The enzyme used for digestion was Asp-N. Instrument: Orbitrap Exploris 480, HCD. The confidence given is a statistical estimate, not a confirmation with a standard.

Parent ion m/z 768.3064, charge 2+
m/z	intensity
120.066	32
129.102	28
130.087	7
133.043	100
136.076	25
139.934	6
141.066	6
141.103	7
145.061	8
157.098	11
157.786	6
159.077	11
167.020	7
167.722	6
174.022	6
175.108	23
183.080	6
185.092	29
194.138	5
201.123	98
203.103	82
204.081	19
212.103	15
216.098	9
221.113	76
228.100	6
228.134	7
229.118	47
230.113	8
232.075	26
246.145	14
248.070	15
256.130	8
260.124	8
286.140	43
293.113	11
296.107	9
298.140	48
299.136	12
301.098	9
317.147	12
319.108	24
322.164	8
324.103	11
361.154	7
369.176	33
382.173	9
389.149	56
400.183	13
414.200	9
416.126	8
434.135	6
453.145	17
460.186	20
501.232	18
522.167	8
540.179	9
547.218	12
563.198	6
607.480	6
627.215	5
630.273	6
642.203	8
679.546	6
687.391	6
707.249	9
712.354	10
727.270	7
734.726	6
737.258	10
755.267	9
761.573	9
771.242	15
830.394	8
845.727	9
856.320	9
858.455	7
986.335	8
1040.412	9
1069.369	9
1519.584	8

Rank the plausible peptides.
1. DLC[+57.0215]ASC[+57.0215]YESGATTT (0.99)

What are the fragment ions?
120.066 → y1
133.043 → immonium C(cam)
136.076 → immonium Y
201.123 → a2
203.103 → y2-H2O
212.103 → int GAT-H2O
216.098 → int SGA
221.113 → y2
229.118 → b2
230.113 → int GAT
301.098 → int C[+57.0215]AS-H2O
317.147 → int SGAT
319.108 → int C[+57.0215]AS
322.164 → y3
361.154 → a3
389.149 → b3
453.145 → int C[+57.0215]YE
460.186 → b4
540.179 → int SC[+57.0215]YE
547.218 → b5
707.249 → b6

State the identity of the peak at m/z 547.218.
m/z 547.218 is b5: the first 5 residues (DLCAS), charge 1+.